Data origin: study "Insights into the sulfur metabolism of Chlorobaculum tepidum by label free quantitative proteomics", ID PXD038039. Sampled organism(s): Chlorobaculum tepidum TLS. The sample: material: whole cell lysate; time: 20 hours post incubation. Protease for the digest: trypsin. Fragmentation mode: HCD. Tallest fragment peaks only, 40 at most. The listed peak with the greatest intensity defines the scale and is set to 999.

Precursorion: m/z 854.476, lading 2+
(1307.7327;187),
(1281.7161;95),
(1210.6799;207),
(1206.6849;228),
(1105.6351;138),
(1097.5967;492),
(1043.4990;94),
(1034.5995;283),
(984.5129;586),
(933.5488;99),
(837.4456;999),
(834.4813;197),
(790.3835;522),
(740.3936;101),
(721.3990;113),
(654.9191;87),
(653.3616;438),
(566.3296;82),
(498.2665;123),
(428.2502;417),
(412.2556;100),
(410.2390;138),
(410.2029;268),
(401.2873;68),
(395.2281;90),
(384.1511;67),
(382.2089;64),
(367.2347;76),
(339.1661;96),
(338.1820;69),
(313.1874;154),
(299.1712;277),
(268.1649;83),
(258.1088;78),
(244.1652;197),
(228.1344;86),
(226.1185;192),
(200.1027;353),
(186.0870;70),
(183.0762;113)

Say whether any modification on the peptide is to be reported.
No, none to report.

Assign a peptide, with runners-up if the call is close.
AQLNALLFPSPQPSPK 99%

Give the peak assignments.
y8 837.4456; y9 984.5129; y10 1097.5967; y6 653.3616; y4 428.2502; b2 200.1027; int. LNA 299.1712; b4-NH3 410.2029; y11 1210.6799; y2 244.1652; int. PQ 226.1185; b3 313.1874; y4-H2O 410.2390; b5 498.2665; b2-NH3 183.0762; y7 740.3936; int. LNAL 412.2556; y12 1281.7161; int. LN 228.1344; int. NA 186.0870

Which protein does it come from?
site-specific DNA-methyltransferase (adenine-specific) (CT1729, Q8KBQ5), residues 547 to 562.

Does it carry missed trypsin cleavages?
Zero missed sites.

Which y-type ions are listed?
y2, y4, y6, y7, y8, y9, y10, y11 and y12.

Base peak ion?
Peak m/z 837.4456 -> y8: the last 8 residues (PSPQPSPK), charge 1+.